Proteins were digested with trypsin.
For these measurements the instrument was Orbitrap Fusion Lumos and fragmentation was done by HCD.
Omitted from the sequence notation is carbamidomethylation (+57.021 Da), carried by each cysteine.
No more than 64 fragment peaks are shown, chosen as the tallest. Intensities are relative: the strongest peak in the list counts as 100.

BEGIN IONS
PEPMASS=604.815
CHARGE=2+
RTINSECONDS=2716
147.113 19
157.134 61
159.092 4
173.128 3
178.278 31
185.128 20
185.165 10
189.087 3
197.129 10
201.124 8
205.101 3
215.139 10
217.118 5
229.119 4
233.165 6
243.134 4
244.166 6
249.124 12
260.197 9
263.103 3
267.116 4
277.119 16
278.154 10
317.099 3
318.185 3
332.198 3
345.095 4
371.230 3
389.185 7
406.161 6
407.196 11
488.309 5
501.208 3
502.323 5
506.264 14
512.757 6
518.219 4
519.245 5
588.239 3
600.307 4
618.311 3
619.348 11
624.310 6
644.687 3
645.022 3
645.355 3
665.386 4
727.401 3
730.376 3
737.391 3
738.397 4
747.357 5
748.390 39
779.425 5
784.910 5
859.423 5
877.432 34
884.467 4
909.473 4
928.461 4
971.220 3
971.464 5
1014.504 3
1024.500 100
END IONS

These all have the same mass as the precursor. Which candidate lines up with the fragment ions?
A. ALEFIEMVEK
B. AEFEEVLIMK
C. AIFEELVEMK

Candidate C. b and y ions that find a matching peak: 6 for A, 2 for B and 11 for C.

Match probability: 0.99
Identified fragments: 147.113 y1 | 157.134 a2 | 185.128 b2 | 201.124 internal-VE-CO | 215.139 internal-EL-CO | 229.119 internal-VE | 243.134 internal-EL | 249.124 internal-FE-CO | 277.119 internal-FE | 278.154 y2 | 332.198 b3 | 389.185 y3-H2O | 406.161 internal-FEE | 407.196 y3 | 506.264 y4 | 512.757 y8 2+ | 519.245 internal-IFEE | 619.348 y5 | 730.376 y6-H2O | 748.390 y6 | 859.423 y7-H2O | 877.432 y7 | 1024.500 y8